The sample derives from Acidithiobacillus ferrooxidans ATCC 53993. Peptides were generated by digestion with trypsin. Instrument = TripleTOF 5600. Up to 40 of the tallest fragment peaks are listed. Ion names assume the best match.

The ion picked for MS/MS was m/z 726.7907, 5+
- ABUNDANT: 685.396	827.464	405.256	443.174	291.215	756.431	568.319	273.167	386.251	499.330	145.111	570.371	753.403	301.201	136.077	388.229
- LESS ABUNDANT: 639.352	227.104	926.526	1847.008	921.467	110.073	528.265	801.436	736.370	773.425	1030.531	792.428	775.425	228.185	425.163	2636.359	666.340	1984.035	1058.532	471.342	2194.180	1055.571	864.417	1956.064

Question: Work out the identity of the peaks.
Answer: {"y1": 291.22, "y2": 405.26, "y3": 568.32, "y4": 639.35, "y5": 753.40, "b1": 273.17, "b2": 386.25, "b3": 499.33, "b4": 570.37, "b5": 685.40, "b6": 756.43, "b7": 827.46, "b8": 926.53, "b9": 1055.57, "b14": 1847.01, "b15": 1984.04, "b17": 2194.18, "b21": 2636.36, "y2-NH3": 388.23, "y5-NH3": 736.37, "y6-NH3": 864.42, "a3": 471.34, "a15": 1956.06, "int. PETD": 443.17, "immonium H": 110.07, "immonium Y": 136.08}

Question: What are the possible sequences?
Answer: (itraq4)-QILADAAVEQYVK(itraq4)EHPIPETDIQNAYNK(itraq4)
Est. probability: 99%

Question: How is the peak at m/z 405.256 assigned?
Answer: Ion: y2. m/z: 405.256. Corresponds to the last 2 residues (NK), charge 1+.

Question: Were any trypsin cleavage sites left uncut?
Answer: 1 missed, following K13.

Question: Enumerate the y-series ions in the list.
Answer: y1, y2, y3, y4 and y5.

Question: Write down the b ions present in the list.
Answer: b1, b2, b3, b4, b5, b6, b7, b8, b9, b14, b15, b17 and b21.